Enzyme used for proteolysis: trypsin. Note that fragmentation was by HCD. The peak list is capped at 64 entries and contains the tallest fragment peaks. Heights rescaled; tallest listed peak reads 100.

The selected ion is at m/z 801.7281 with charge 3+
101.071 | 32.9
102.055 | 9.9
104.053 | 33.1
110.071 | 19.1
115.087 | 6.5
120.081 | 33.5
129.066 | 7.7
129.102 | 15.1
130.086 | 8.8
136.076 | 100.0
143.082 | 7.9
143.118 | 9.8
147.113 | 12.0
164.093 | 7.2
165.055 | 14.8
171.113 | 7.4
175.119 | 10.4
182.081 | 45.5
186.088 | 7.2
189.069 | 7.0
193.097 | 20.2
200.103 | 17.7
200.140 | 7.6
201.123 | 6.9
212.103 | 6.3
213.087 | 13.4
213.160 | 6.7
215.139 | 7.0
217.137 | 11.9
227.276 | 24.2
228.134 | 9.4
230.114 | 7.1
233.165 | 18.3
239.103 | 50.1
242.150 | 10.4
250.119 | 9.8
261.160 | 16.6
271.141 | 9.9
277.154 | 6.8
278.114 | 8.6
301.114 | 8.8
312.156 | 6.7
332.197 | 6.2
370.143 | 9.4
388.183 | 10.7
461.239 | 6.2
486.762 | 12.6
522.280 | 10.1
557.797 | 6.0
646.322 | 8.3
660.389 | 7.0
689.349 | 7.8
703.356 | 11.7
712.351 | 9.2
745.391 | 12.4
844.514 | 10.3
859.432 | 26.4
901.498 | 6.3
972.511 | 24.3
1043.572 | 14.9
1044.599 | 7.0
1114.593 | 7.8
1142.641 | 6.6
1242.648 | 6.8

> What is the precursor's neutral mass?
2402.162 Da, calculated as (m/z − 1.00728) × 3.

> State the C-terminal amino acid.
It is tyrosine (Y).

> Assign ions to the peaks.
| m/z | ion |
|---|---|
| 182.08 | y1 +Y |
| 239.10 | y2 +G |
| 370.14 | y3 +M |
| 261.16 | b2 +IF |
| 332.20 | b3 +A |
| 461.24 | b4 +E |
| 646.32 | b6 +QG |
| 745.39 | b7 +V |
| 859.43 | b8 +N |
| 972.51 | b9 +I |
| 1114.59 | b11 +AA |
| 1242.65 | b12 +Q |
| 233.17 | a2 |
| 115.09 | int. AA-CO |
| 143.08 | int. AA |
| 186.09 | int. QG |
| 189.07 | int. MG |
| 200.10 | int. AQ |
| 200.14 | int. NI-CO |
| 212.10 | int. QT-H2O |
| 228.13 | int. NI |
| 230.11 | int. QT |
| 242.15 | int. LQ |
| 271.14 | int. GVN |
| 277.15 | int. YL |
| 388.18 | int. QTSA |
| 101.07 | Q immonium |
| 102.06 | E immonium |
| 104.05 | M immonium |
| 120.08 | F immonium |
| 136.08 | Y immonium |

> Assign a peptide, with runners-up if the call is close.
  IFAEQGVNIAAQYLQTSAQMGY [0.99]

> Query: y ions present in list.
y1, y2 and y3.

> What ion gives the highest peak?
At m/z 136.076: Y immonium, corresponding to the immonium ion of tyrosine.

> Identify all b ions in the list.
b2, b3, b4, b6, b7, b8, b9, b11 and b12.